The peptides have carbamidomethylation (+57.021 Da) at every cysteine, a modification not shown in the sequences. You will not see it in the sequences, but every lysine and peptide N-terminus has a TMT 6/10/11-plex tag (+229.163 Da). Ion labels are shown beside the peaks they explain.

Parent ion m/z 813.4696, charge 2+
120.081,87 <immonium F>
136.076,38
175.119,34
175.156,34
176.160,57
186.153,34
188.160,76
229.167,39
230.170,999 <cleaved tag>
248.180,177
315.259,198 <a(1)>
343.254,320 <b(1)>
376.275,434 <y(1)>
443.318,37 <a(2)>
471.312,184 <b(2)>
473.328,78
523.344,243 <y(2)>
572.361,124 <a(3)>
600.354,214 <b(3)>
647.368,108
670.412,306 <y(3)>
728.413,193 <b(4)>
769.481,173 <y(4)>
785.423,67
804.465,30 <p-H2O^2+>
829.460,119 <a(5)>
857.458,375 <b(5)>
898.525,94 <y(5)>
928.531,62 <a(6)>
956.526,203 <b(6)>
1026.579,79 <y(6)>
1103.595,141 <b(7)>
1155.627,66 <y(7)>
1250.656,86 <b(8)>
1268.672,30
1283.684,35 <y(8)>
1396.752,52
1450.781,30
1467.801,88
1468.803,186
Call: LQEQEVFFK 99%
PTMs: only the fixed ones
Theoretical neutral mass: 1624.9230 Da
From protein: STE20-like serine/threonine-protein kinase (SLK, Q9H2G2)
Protein's organism: Homo sapiens
Residues the ladder does not order: none

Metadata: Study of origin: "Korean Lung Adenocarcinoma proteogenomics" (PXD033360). The material is from Homo sapiens. Sample details: material: lung tissue; clinical group: never-smoker lung adenocarcinoma without EGFR or ALK alteration; extract: tryptic peptides, high-pH reversed-phase fraction, global proteome; fraction: 20. The protease used was trypsin. The instrument in this experiment was Q Exactive; ions were fragmented by HCD.